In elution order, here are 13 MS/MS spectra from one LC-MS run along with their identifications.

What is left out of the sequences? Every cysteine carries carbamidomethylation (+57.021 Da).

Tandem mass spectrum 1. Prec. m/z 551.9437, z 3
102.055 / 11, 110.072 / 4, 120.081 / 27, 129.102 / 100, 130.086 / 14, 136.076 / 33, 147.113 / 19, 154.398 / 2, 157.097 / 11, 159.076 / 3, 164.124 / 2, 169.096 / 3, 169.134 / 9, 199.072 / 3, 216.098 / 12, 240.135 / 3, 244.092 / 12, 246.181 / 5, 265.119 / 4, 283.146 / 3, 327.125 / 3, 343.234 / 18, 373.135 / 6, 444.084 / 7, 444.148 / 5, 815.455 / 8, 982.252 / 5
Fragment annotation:
| m/z | ion |
|---|---|
| 147.113 | y1+ +K |
| 246.181 | y2+ +V |
| 343.234 | y3+ +P |
| 815.455 | y7+ |
| 157.097 | b2+ +GV |
| 130.086 | y1-NH3+ |
| 129.102 | a2+ |
| 216.098 | int. NT |
| 244.092 | int. NE |
| 373.135 | int. NEE |
| 102.055 | imm. E |
| 120.081 | imm. F |
| 136.076 | imm. Y |
Peptide call: GVNEEYFNTEKPVK
Match confidence: good
Modifications: none
Formula: C74H112N18O25
Calculated monoisotopic mass: 1652.8046 Da
Intensity explained: 83%
Measured neutral mass: 1652.809 Da
Stretches of unproven order: G1-V2, N3-F7, N8-K11

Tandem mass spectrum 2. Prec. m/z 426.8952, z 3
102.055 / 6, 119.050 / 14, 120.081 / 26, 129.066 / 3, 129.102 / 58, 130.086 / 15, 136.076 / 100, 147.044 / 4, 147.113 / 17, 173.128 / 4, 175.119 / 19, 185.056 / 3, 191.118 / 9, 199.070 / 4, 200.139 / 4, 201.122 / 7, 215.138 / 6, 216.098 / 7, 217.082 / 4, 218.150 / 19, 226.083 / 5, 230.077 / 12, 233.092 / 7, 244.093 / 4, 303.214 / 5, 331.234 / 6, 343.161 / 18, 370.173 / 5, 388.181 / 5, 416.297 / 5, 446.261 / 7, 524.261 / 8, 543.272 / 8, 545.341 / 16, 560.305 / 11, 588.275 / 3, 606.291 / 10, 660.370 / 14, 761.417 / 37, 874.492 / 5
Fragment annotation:
| m/z | ion |
|---|---|
| 147.113 | y1+ +K |
| 218.150 | y2+ +A |
| 331.234 | y3+ +L |
| 446.261 | y4+ +D |
| 560.305 | y5+ +N |
| 606.291 | b6+ |
| 129.102 | y1-H2O+ |
| 130.086 | y1-NH3+ |
| 200.139 | y2-H2O+ |
| 201.122 | y2-NH3+ |
| 543.272 | y5-NH3+ |
| 588.275 | b6-H2O+ |
| 191.118 | a2+ |
| 343.161 | int. LND |
| 388.181 | int. KGDS |
| 120.081 | imm. F |
Peptide call: AFKGDSLNDLAK
Match confidence: firm
Modifications: none
Formula: C56H91N15O19
Calculated monoisotopic mass: 1277.6616 Da
Intensity explained: 43%
Measured neutral mass: 1277.664 Da
Stretches of unproven order: A1-S6
Further peaks fit a co-eluting peptide: YNELTDELKR, charge 3, m/z 427.56; its peaks: y1+ 175.119, y2+ 303.214, y3+ 416.297, y4+ 545.341, y5+ 660.370, y6+ 761.417

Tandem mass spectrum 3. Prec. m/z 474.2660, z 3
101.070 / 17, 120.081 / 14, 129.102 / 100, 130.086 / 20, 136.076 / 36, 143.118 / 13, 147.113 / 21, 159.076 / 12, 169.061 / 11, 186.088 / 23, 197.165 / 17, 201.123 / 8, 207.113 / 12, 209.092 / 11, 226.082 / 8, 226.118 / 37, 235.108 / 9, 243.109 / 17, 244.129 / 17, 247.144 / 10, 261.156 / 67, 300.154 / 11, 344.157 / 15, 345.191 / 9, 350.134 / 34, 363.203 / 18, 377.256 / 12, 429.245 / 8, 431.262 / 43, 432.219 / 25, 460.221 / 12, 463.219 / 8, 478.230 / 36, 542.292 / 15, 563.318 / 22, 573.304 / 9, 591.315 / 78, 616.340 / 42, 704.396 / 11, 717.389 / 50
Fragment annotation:
| m/z | ion |
|---|---|
| 147.113 | y1+ +K |
| 261.156 | y2+ +N |
| 431.262 | y4+ +GI |
| 616.340 | y6+ +GQ |
| 717.389 | y7+ +T |
| 363.203 | b3+ +KYA |
| 478.230 | b4+ +D |
| 591.315 | b5+ +L |
| 704.396 | b6+ +L |
| 129.102 | y1-H2O+ |
| 130.086 | y1-NH3+ |
| 244.129 | y2-NH3+ |
| 542.292 | y5-NH3+ |
| 345.191 | b3-H2O+ |
| 460.221 | b4-H2O+ |
| 573.304 | b5-H2O+ |
| 563.318 | a5+ |
| 159.076 | int. TG |
| 186.088 | int. GQ |
| 207.113 | int. YA-CO |
| 235.108 | int. YA |
| 243.109 | int. GQG |
| 300.154 | int. ADL |
| 344.157 | int. TGQG |
| 350.134 | int. YAD |
| 463.219 | int. YADL |
| 101.070 | imm. Q |
| 136.076 | imm. Y |
Peptide call: KYADLLTGQGINK
Match confidence: firm
Modifications: none
Formula: C63H105N17O20
Calculated monoisotopic mass: 1419.7722 Da
Intensity explained: 81%
Measured neutral mass: 1419.776 Da
Stretches of unproven order: K1-A3, G8-Q9, G10-I11

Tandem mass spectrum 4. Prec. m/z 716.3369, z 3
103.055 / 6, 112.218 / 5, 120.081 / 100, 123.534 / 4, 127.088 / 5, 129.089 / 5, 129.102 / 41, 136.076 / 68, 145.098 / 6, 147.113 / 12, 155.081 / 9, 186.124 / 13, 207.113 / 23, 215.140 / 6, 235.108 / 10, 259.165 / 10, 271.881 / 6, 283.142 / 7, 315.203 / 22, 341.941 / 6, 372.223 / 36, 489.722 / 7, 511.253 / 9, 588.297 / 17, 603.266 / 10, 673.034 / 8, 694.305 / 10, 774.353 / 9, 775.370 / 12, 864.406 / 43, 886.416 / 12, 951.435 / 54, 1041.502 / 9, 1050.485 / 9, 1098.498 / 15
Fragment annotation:
| m/z | ion |
|---|---|
| 147.113 | y1+ +K |
| 315.203 | y3+ +PA |
| 372.223 | y4+ +G |
| 588.297 | y6+ +SE |
| 864.406 | y8+ +FE |
| 951.435 | y9+ +S |
| 1098.498 | y10+ +F |
| 186.124 | b2+ +GK |
| 886.416 | b9+ |
| 129.102 | y1-H2O+ |
| 155.081 | int. GP |
| 207.113 | int. AY-CO |
| 235.108 | int. AY |
| 120.081 | imm. F |
| 136.076 | imm. Y |
Peptide call: GKGKEAEDAYFSFESEGPAK
Match confidence: good
Modifications: none
Formula: C95H139N23O34
Calculated monoisotopic mass: 2145.9855 Da
Intensity explained: 76%
Measured neutral mass: 2145.989 Da
Stretches of unproven order: G1-K2, G3-A9, F13-E14, S15-E16, P18-A19

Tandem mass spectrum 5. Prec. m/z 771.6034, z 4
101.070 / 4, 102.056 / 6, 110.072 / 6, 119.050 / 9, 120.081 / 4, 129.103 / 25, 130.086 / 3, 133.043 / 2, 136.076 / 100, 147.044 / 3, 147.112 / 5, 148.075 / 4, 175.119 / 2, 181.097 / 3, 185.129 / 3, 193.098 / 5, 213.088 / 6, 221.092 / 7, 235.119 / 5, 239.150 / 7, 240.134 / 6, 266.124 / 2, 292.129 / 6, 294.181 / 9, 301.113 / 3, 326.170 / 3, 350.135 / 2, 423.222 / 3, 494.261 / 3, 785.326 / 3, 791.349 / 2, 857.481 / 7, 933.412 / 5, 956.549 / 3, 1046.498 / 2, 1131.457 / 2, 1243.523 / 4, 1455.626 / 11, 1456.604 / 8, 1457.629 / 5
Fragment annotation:
| m/z | ion |
|---|---|
| 147.112 | y1+ +K |
| 294.181 | y2+ +F |
| 423.222 | y3+ +E |
| 494.261 | y4+ +A |
| 785.326 | y6+ +CM |
| 1243.523 | y10+ |
| 1455.626 | y12+ +PD |
| 221.092 | b2+ +YG |
| 350.135 | b3+ +E |
| 129.103 | y1-H2O+ |
| 130.086 | y1-NH3+ |
| 193.098 | a2+ |
| 185.129 | int. AL |
| 213.088 | int. PD |
| 235.119 | int. PH |
| 266.124 | int. HQ |
| 292.129 | int. YQ |
| 301.113 | int. GEN |
| 326.170 | int. PDL |
| 101.070 | imm. Q |
| 102.056 | imm. E |
| 110.072 | imm. H |
| 120.081 | imm. F |
| 133.043 | imm. C(cam) |
| 136.076 | imm. Y |
Peptide call: YGENPHQQAALYQKPDLSEECMAEFK
Match confidence: good
Modifications: only the fixed ones
Formula: C134H199N35O45S2
Calculated monoisotopic mass: 3082.3801 Da
Intensity explained: 78%
Measured neutral mass: 3082.384 Da
Stretches of unproven order: Y1-G2, N4-K14, P15-D16, L17-E20, C21-M22

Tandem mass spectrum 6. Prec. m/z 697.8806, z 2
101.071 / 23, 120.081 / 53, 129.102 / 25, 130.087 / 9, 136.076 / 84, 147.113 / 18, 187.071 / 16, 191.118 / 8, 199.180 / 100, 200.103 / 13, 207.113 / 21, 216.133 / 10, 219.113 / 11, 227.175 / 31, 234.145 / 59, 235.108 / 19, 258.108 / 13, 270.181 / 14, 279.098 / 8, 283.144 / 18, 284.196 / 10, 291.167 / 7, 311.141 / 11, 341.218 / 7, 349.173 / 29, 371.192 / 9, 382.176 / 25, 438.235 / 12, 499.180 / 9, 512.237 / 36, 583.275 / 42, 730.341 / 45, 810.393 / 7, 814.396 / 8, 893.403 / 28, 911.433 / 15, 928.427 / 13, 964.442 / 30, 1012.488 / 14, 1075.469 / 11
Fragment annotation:
| m/z | ion |
|---|---|
| 147.113 | y1+ +K |
| 291.167 | y3+ +SG |
| 438.235 | y4+ +F |
| 810.393 | y8+ |
| 911.433 | y9+ +T |
| 1012.488 | y10+ +T |
| 270.181 | b3+ +VGI |
| 130.087 | y1-NH3+ |
| 129.102 | a2+ |
| 120.081 | imm. F |
Peptide call: VGIITTGSEVFSGK
Match confidence: firm
Modifications: none
Formula: C62H103N15O21
Calculated monoisotopic mass: 1393.7453 Da
Intensity explained: 19%
Measured neutral mass: 1393.747 Da
Stretches of unproven order: V1-I3, G7-V10, S12-G13
Further peaks fit a co-eluting peptide: IIGEATDNNAQAYFAYDSK, charge 3, m/z 697.66; its peaks: b2+ 227.175, y2+ 234.145, b3+ 284.196, y3+ 349.173, y4+ 512.237, y5+ 583.275, y6+ 730.341, b8+ 814.396, y7+ 893.403, y8+ 964.442

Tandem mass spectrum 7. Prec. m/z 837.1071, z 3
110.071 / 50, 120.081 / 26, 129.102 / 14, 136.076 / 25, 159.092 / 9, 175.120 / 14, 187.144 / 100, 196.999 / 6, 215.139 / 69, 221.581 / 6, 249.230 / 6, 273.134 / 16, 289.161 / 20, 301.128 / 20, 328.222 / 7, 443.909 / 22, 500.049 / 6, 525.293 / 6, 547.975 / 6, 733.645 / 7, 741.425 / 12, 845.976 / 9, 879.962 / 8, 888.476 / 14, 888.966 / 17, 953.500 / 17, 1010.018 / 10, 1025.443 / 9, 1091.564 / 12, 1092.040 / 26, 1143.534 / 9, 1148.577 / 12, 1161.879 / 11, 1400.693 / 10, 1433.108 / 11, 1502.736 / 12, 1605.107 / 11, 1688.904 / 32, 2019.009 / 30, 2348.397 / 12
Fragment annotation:
| m/z | ion |
|---|---|
| 175.120 | y1+ +R |
| 289.161 | y2+ +N |
| 741.425 | y6+ |
| 1688.904 | y15+ |
| 888.476 | y16++ +S |
| 2019.009 | y18+ +NE |
| 1010.018 | y18++ |
| 1091.564 | y19++ +Y |
| 215.139 | b2+ +TL |
| 328.222 | b3+ +I |
| 879.962 | y16-NH3++ |
| 187.144 | a2+ |
| 120.081 | imm. F |
| 136.076 | imm. Y |
Peptide call: TLIYNESGITFSATNRPILENR
Match confidence: good
Modifications: none
Formula: C110H177N31O36
Calculated monoisotopic mass: 2508.2973 Da
Intensity explained: 53%
Measured neutral mass: 2508.299 Da
Stretches of unproven order: T1-L2, N5-E6, G8-R16, P17-E20

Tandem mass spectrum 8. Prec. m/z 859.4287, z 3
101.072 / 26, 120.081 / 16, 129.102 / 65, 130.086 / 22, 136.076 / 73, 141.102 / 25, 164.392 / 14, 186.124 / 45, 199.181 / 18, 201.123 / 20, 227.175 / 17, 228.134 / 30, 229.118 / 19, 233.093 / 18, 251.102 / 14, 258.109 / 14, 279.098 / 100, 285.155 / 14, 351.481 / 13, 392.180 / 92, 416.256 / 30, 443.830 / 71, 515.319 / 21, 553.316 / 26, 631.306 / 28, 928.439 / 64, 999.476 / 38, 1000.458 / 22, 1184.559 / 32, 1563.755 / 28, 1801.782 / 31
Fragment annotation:
| m/z | ion |
|---|---|
| 416.256 | y4+ |
| 553.316 | y5+ +H |
| 928.439 | y9+ |
| 999.476 | y10+ +A |
| 1184.559 | y12+ +GQ |
| 279.098 | b2+ +YD |
| 392.180 | b3+ +I |
| 251.102 | a2+ |
| 199.181 | int. II-CO |
| 201.123 | int. DI-CO |
| 227.175 | int. II |
| 228.134 | int. IN |
| 229.118 | int. DI |
| 285.155 | int. GLN |
| 101.072 | imm. Q |
| 136.076 | imm. Y |
Peptide call: YDIIINVYGGGLNGQAGACSHGIAR
Match confidence: good
Modifications: only the fixed ones
Formula: C111H174N34O35S
Calculated monoisotopic mass: 2575.2602 Da
Intensity explained: 59%
Measured neutral mass: 2575.264 Da
Stretches of unproven order: Y1-D2, I4-N13, G14-Q15, G17-S20, G22-R25

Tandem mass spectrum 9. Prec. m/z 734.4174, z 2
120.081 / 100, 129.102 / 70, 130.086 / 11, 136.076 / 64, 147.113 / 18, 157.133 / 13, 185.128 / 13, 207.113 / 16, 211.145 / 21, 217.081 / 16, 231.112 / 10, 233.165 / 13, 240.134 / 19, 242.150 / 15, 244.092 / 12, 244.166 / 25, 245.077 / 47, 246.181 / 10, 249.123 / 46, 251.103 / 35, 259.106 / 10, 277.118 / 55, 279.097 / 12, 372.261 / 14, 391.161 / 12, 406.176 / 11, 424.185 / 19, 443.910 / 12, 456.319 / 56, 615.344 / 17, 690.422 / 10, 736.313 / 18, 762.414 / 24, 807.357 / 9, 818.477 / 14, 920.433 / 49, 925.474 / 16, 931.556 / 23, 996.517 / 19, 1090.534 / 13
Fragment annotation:
| m/z | ion |
|---|---|
| 147.113 | y1+ +K |
| 246.181 | y2+ +V |
| 456.319 | y4+ +PL |
| 690.422 | y6+ +YA |
| 818.477 | y7+ +Q |
| 931.556 | y8+ +I |
| 277.118 | b2+ +EF |
| 424.185 | b3+ +F |
| 129.102 | y1-H2O+ |
| 130.086 | y1-NH3+ |
| 259.106 | b2-H2O+ |
| 406.176 | b3-H2O+ |
| 249.123 | a2+ |
| 211.145 | int. PL |
| 242.150 | int. IQ |
| 120.081 | imm. F |
| 136.076 | imm. Y |
Peptide call: EFFIIQYAPLVK
Match confidence: firm
Modifications: none
Formula: C74H110N14O17
Calculated monoisotopic mass: 1466.8173 Da
Intensity explained: 56%
Measured neutral mass: 1466.820 Da
Stretches of unproven order: E1-F2, Y7-A8, P9-L10
Further peaks fit a co-eluting peptide: DYDDKVIAVALAYFNEKPK, charge 3, m/z 733.72; its peaks: y2+ 244.166, b2+ 279.097, y3+ 372.261, y5+ 615.344, b6+ 736.313, y6+ 762.414, b8+ 920.433, y7+ 925.474, y8+ 996.517

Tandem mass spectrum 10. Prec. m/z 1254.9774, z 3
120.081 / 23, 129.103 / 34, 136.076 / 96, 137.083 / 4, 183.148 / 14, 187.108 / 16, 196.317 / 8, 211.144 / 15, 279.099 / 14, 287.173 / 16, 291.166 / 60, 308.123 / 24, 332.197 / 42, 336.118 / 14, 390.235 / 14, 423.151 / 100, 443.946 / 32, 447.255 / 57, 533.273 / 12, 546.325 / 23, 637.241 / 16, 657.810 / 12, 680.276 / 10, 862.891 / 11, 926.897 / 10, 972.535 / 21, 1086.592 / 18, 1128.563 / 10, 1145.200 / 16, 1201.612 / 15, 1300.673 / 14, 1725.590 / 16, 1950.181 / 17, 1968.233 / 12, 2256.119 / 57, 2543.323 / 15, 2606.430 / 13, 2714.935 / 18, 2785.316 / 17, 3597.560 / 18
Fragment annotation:
| m/z | ion |
|---|---|
| 291.166 | y3+ +SGK |
| 390.235 | y4+ +V |
| 447.255 | y5+ +G |
| 546.325 | y6+ +V |
| 972.535 | y10+ |
| 1201.612 | y12+ +DN |
| 1300.673 | y13+ +V |
| 308.123 | b3+ +SGY |
| 423.151 | b4+ +D |
| 637.241 | b6+ +VD |
| 129.103 | y1-H2O+ |
| 187.108 | y2-NH3+ |
| 137.083 | y3-H2O++ |
| 183.148 | int. LP-CO |
| 211.144 | int. LP |
| 279.099 | int. YD |
| 332.197 | int. IAF |
| 336.118 | int. GYD |
| 120.081 | imm. F |
| 136.076 | imm. Y |
Peptide call: SGYDVDLGSGIIAFLPISQADSQKVDNPESLVGVSGK
Match confidence: good
Modifications: none
Formula: C165H264N42O58
Calculated monoisotopic mass: 3761.9000 Da
Intensity explained: 65%
Measured neutral mass: 3761.910 Da
Stretches of unproven order: S1-Y3, V5-D6, L7-K24, D26-N27, P28-L31, S35-K37

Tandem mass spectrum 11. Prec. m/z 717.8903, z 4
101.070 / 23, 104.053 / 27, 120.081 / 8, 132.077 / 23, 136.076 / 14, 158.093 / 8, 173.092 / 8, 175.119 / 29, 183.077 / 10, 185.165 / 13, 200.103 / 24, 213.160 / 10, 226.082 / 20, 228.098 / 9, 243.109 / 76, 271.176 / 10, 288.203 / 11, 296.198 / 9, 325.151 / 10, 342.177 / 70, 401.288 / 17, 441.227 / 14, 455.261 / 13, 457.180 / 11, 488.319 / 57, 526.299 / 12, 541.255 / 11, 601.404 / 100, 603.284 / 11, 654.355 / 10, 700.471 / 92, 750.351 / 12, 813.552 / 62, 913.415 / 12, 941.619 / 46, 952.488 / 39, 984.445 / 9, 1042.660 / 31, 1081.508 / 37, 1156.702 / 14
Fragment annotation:
| m/z | ion |
|---|---|
| 175.119 | y1+ +R |
| 288.203 | y2+ +L |
| 401.288 | y3+ +L |
| 488.319 | y4+ +S |
| 601.404 | y5+ +L |
| 700.471 | y6+ +V |
| 813.552 | y7+ +L |
| 941.619 | y8+ +Q |
| 1042.660 | y9+ +T |
| 1156.702 | y10+ +N |
| 243.109 | b2+ +NQ |
| 342.177 | b3+ +V |
| 455.261 | b4+ +L |
| 526.299 | b5+ +A |
| 654.355 | b6+ +Q |
| 158.093 | y1-NH3+ |
| 271.176 | y2-NH3+ |
| 226.082 | b2-NH3+ |
| 325.151 | b3-NH3+ |
| 952.488 | b10-H2O+ |
| 173.092 | int. TA |
| 185.165 | int. VL-CO |
| 200.103 | int. AQ |
| 213.160 | int. VL |
| 101.070 | imm. Q |
| 104.053 | imm. M |
Peptide call: NQVLAQSGTAMLAQANNNTQLVLSLLR
Match confidence: firm
Modifications: none
Formula: C121H210N38O40S
Calculated monoisotopic mass: 2867.5287 Da
Intensity explained: 81%
Measured neutral mass: 2867.532 Da
Stretches of unproven order: N1-Q2, S7-N17

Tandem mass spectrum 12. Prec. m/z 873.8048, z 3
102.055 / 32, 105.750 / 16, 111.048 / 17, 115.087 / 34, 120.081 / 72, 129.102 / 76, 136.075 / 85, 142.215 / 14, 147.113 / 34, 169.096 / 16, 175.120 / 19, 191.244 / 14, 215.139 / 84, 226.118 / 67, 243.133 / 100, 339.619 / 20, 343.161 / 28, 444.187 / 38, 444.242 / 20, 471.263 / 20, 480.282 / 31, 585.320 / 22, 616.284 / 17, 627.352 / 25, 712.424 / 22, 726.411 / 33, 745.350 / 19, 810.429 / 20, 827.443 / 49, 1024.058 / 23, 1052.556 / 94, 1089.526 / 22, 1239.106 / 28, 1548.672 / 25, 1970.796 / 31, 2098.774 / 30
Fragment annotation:
| m/z | ion |
|---|---|
| 147.113 | y1+ +K |
| 480.282 | y4+ +SFV |
| 627.352 | y5+ +F |
| 726.411 | y6+ +V |
| 243.133 | b2+ +IE |
| 712.424 | b6+ |
| 827.443 | b7+ +D |
| 1052.556 | b9+ +PQ |
| 129.102 | y1-H2O+ |
| 810.429 | b7-NH3+ |
| 215.139 | a2+ |
| 226.118 | int. PQ |
| 343.161 | int. IND |
| 102.055 | imm. E |
| 120.081 | imm. F |
Peptide call: IEIKDIDPQIESGINDLVFSFVK
Match confidence: good
Modifications: none
Formula: C120H191N27O38
Calculated monoisotopic mass: 2618.3843 Da
Intensity explained: 59%
Measured neutral mass: 2618.393 Da
Stretches of unproven order: I1-E2, I3-I6, P8-Q9, I10-L17, S20-V22

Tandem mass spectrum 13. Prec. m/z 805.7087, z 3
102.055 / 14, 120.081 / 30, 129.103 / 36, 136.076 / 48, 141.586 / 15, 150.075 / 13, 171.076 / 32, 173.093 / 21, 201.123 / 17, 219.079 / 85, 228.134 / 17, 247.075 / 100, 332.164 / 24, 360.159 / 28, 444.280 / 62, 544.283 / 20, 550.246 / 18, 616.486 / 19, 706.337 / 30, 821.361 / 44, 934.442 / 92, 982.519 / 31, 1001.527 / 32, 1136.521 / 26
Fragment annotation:
| m/z | ion |
|---|---|
| 550.246 | y5+ |
| 706.337 | y7+ +GV |
| 821.361 | y8+ +D |
| 934.442 | y9+ +L |
| 247.075 | b2+ +DM |
| 360.159 | b3+ +L |
| 544.283 | b5+ +IA |
| 129.103 | y1-H2O+ |
| 219.079 | a2+ |
| 332.164 | a3+ |
| 102.055 | imm. E |
| 136.076 | imm. Y |
Peptide call: DMLIAM(+15.99)LYQDAAELDGVNSSDK
Match confidence: good
Modifications: oxidation on M6
Formula: C101H163N25O39S2
Calculated monoisotopic mass: 2414.0981 Da
Intensity explained: 63%
Measured neutral mass: 2414.104 Da
Stretches of unproven order: D1-M2, I4-A5, M6-E13, G16-V17, N18-K22

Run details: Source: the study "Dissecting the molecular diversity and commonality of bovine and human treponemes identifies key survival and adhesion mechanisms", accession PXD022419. The sample: material: cell pellet. The peptides come from proteins digested with trypsin. Acquired on Q Exactive.